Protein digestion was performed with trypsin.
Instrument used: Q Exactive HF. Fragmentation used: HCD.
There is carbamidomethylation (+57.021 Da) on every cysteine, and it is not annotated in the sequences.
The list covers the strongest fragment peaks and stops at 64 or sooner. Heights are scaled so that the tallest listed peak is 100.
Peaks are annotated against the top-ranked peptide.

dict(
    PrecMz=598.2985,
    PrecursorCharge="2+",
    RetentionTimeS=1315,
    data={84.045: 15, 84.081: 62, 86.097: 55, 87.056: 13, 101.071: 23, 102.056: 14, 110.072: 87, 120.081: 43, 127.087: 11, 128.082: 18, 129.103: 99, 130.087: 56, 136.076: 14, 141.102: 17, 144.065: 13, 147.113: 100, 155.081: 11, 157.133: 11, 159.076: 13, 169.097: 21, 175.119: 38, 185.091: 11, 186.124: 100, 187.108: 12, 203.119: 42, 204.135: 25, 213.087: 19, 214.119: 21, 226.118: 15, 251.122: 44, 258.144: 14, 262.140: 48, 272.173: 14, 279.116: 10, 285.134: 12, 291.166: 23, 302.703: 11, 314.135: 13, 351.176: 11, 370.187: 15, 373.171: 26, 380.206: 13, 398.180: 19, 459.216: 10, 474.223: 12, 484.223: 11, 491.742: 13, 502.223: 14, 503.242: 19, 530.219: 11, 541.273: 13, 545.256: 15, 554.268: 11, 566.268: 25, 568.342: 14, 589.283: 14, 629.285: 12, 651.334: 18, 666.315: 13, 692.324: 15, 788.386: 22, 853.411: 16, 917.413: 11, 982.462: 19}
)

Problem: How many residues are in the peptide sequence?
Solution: 10 residues.

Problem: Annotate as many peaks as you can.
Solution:
84.045 → immonium E-H2O
84.081 → immonium K-NH3
86.097 → immonium L/I
87.056 → a1
102.056 → immonium E
110.072 → immonium H
120.081 → immonium F
129.103 → y1-H2O
130.087 → y1-NH3
147.113 → y1
186.124 → a2
214.119 → b2
262.140 → y2
285.134 → int HF
373.171 → y3-H2O
459.216 → b8-NH3²⁺
491.742 → y8²⁺
541.273 → y9²⁺
545.256 → b5
589.283 → precursor-H2O²⁺
651.334 → y5
692.324 → b6
788.386 → y6
917.413 → b8-NH3
982.462 → y8

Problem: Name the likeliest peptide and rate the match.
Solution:
* NVGHHFIEDK | 0.99